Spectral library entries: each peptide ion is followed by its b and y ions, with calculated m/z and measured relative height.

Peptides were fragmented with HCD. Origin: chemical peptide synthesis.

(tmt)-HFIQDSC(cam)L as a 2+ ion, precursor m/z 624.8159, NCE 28
132.102=6[y1] 292.133=82[y2] 367.229=35[b1] 378.224=45[b4^2] 379.165=13[y3] 435.737=93[b5^2] 479.253=56[b6^2] 494.192=5[y4]
514.298=58[b2] 559.269=13[b7^2] 622.250=8[y5] 627.382=100[b3] 735.334=2[y6] 755.440=59[b4] 870.467=73[b5] 957.499=65[b6]
1117.530=6[b7]

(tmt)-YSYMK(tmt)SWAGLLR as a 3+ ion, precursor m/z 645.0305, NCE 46
175.119=100[y1] 288.203=10[y2] 393.234=30[b1] 401.287=6[y3] 458.309=15[y4] 480.266=39[b2] 529.346=19[y5] 566.317=27[b5^2]
580.361=4[y8^2] 609.833=41[b6^2] 643.329=39[b3] 645.881=6[y9^2] 702.873=14[b7^2] 715.425=18[y6] 738.391=15[b8^2] 766.902=21[b9^2]
774.369=28[b4] 802.457=35[y7]

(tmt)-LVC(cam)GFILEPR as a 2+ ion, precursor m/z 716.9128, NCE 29
175.119=5[y1] 272.172=100[y2] 343.254=16[b1] 401.214=1[y3] 442.323=11[b2] 514.298=2[y4] 602.353=4[b3] 659.375=3[b4]
806.443=10[b5] 831.472=4[y7] 919.527=15[b6] 991.503=15[y8] 1032.611=12[b7] 1090.571=17[y9] 1161.654=75[b8]

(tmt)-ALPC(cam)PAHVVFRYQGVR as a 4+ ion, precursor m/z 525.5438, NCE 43
175.119=21[y1] 301.207=28[b1] 331.209=3[y3] 414.291=100[b2] 420.904=4[y10^3] 459.267=2[y4] 463.254=2[y7^2] 488.765=2[b7^2]
511.344=2[b3] 512.788=14[y8^2] 538.300=1[b8^2] 562.322=20[y9^2] 622.331=9[y5] 630.852=17[y10^2] 666.370=8[y11^2] 671.375=17[b4]
714.897=15[y12^2] 794.912=1[y13^2] 839.465=4[b6] 843.438=1[y14^2]